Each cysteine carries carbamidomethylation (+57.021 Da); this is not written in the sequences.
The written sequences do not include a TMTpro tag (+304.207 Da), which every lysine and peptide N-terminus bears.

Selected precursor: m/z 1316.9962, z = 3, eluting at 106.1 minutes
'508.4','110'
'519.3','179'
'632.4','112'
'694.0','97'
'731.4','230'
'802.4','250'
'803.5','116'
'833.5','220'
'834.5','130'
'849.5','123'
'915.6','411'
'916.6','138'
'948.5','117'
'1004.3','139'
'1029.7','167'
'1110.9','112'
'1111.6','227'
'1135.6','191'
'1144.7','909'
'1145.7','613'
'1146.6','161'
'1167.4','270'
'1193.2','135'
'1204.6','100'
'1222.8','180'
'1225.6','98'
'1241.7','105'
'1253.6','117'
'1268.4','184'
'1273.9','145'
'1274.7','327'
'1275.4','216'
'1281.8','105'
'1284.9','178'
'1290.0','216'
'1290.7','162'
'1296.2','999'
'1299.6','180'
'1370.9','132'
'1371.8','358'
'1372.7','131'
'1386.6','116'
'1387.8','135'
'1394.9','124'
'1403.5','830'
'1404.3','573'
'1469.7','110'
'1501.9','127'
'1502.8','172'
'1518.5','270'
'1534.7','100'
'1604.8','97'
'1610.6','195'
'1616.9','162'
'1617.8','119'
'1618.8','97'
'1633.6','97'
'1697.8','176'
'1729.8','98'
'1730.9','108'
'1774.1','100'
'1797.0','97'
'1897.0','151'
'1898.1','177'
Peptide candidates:
1. VDIVAINDPFIDLNYM[Oxidation]VYM[Oxidation]FQYDSTHGK (secure)
Chemical formula: C168[13C]14H272N36[15N]4O53S2
Monoisotopic mass: 3947.9611 Da
Bond coverage: 17 of 27
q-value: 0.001
Matched peaks: [(1144.7, "b8"), (1403.5, "y20++"), (1145.7, "b8 isotope"), (915.6, "b6"), (1371.8, "b10-NH3"), (1167.4, "y16++"), (802.4, "b5"), (731.4, "b4"), (1111.6, "y7"), (833.5, "y5"), (519.3, "b2"), (1029.7, "b7"), (1616.9, "b12"), (1004.3, "b15++"), (916.6, "b6 isotope"), (1372.7, "b10-NH3 isotope"), (834.5, "y5 isotope"), (1501.9, "b11"), (1617.8, "b12 isotope"), (948.5, "y6"), (1386.6, "y9"), (803.5, "b5 isotope"), (632.4, "b3"), (1110.9, "y15++"), (508.4, "y2"), (1730.9, "b13 isotope"), (1241.7, "b9"), (1729.8, "b13"), (694.0, "y9++")]

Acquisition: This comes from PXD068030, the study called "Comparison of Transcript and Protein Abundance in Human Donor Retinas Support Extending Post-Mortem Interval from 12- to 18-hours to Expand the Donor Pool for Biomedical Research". The biological material was derived from Homo sapiens. Experimental condition: material: retina (macular punch inferior to fovea); mixed in multiplex: post-mortem interval 12 h and 18 h, 7 donors; fraction: high pH fraction 30% acetonitrile. Proteins were proteolysed with trypsin. Fragmentation: CID; instrument: Orbitrap Eclipse. Fragments were measured at unit resolution, so match them within 0.5 m/z.